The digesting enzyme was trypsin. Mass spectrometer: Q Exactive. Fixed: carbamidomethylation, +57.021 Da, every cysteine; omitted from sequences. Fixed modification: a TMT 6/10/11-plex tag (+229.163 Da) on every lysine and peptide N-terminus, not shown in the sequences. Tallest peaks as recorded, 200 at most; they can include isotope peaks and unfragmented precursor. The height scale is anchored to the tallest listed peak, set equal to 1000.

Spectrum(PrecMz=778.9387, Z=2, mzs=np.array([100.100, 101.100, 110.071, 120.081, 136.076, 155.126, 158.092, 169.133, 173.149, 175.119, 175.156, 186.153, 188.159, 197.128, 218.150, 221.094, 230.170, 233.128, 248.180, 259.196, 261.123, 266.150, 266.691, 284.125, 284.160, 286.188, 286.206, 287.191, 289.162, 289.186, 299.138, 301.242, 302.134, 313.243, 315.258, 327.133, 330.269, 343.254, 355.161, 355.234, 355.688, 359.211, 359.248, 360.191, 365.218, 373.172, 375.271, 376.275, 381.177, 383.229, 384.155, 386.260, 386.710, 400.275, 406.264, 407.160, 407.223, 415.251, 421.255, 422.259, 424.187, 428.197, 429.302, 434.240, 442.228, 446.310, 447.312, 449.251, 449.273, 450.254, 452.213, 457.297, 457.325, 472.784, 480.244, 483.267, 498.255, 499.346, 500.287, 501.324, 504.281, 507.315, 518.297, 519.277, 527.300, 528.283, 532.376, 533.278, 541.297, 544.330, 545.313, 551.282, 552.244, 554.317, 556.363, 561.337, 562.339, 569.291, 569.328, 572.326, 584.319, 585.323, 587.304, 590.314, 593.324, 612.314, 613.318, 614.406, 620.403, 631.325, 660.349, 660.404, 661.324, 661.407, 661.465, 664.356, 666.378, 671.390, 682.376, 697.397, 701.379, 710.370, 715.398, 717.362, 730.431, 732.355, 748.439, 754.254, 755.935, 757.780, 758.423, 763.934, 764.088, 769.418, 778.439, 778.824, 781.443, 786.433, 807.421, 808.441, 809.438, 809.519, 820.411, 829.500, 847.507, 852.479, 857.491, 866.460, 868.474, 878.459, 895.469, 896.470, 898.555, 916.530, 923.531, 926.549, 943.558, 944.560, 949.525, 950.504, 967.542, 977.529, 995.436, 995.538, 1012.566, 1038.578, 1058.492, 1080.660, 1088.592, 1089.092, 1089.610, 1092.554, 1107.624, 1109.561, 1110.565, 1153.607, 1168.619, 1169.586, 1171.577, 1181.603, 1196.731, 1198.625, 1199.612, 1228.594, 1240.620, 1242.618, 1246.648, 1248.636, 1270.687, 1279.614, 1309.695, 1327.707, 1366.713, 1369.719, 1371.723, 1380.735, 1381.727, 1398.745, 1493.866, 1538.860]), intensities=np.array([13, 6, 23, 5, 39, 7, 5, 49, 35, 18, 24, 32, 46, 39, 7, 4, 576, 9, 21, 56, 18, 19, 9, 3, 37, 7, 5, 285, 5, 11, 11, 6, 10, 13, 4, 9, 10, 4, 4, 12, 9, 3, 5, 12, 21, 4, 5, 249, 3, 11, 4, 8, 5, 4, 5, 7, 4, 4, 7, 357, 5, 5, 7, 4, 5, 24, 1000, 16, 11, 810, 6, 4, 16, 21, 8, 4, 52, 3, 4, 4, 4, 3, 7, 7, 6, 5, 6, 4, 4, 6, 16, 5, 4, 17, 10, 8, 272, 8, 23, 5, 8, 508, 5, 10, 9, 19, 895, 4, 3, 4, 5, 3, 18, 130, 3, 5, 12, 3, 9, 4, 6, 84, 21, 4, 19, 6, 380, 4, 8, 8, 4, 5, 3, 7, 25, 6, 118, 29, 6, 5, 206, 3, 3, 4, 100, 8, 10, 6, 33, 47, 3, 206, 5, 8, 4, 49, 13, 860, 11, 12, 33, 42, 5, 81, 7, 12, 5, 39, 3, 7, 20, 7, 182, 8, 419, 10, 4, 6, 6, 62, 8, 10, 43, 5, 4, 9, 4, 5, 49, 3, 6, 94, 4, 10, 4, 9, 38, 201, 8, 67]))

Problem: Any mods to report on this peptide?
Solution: No, nothing to report.

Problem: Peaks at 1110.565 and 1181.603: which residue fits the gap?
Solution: Gap 71.038: alanine (A), residue mass 71.037.

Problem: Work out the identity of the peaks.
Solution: 376.275 (y1+) | 447.312 (y2+) | 562.339 (y3+) | 661.407 (y4+) | 748.439 (y5+) | 847.507 (y6+) | 944.560 (y7+) | 472.784 (y7++) | 1107.624 (y8+) | 554.317 (y8++) | 1270.687 (y9+) | 287.191 (b1+) | 450.254 (b2+) | 613.318 (b3+) | 710.370 (b4+) | 809.438 (b5+) | 896.470 (b6+) | 995.538 (b7+) | 1110.565 (b8+) | 1181.603 (b9+) | 359.248 (y1-NH3+) | 429.302 (y2-H2O+) | 544.330 (y3-H2O+) | 545.313 (y3-NH3+) | 730.431 (y5-H2O+) | 829.500 (y6-H2O+) | 415.251 (y6-H2O++) | 926.549 (y7-H2O+) | 1089.610 (y8-H2O+) | 878.459 (b6-H2O+) | 977.529 (b7-H2O+) | 1092.554 (b8-H2O+) | 259.196 (a1+) | 422.259 (a2+) | 585.323 (a3+) | 682.376 (a4+) | 781.443 (a5+) | 868.474 (a6+) | 967.542 (a7+) | 1153.607 (a9+) | 169.133 (int(PV-CO)) | 197.128 (int(PV)) | 233.128 (int(YP-CO)) | 261.123 (int(YP)) | 266.150 (int(PVS-H2O)) | 284.125 (int(SVD-H2O)) | 284.160 (int(PVS)) | 299.138 (int(YY-CO)) | 302.134 (int(SVD)) | 327.133 (int(YY)) | 360.191 (int(YPV)) | 373.172 (int(SVDA)) | 383.229 (int(PVSV)) | 424.187 (int(YYP)) | 498.255 (int(PVSVD)) | 569.291 (int(PVSVDA)) | 136.076 (immonium Y) | 230.170 (tag ion)

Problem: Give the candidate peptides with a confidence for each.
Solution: GYYPVSVDAK (high, 99%)

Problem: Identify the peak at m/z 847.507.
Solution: That peak, m/z 847.507, is y6+: the last 6 residues (VSVDAK), charge 1+.

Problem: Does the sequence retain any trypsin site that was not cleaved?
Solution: No missed cleavages.

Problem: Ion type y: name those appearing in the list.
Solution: y1, y2, y3, y4, y5, y6, y7, y8 and y9.

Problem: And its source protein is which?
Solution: Ribosome biogenesis GTPase A (QU38_12560, A0AA40JKZ4), residues 79 to 88 (shared; other genes: 2).